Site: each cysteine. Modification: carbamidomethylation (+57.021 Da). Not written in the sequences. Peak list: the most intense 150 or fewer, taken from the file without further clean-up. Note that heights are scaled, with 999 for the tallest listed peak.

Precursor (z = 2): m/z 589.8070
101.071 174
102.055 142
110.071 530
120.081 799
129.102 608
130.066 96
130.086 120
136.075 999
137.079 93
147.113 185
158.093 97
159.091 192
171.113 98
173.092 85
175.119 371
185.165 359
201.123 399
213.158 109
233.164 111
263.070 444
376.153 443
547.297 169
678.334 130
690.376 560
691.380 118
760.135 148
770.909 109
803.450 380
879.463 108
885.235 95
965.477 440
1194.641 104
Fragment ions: y1 at 175.12, y6 at 690.38, y7 at 803.45, b2 at 263.07, b3 at 376.15, y1-NH3 at 158.09, immonium E at 102.06, y6 isotope at 691.38
Putative peptide: M[+15.9949]DLLSLEVSR (0.90)
Modified residues: oxidation on M1 | Formula: C49H87N13O18S | Monoisotopic mass: 1177.6013 Da | Error: -1.5 ppm | Matched intensity: 29% | Taxon: Mus musculus | Order not fixed by the main ion series: M1-D2, S5-S9

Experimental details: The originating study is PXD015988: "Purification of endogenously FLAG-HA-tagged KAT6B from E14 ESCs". The biological source of the sample is Mus musculus. Enzymatic digestion was performed using trypsin. Run on Orbitrap Fusion Lumos, fragmented with HCD.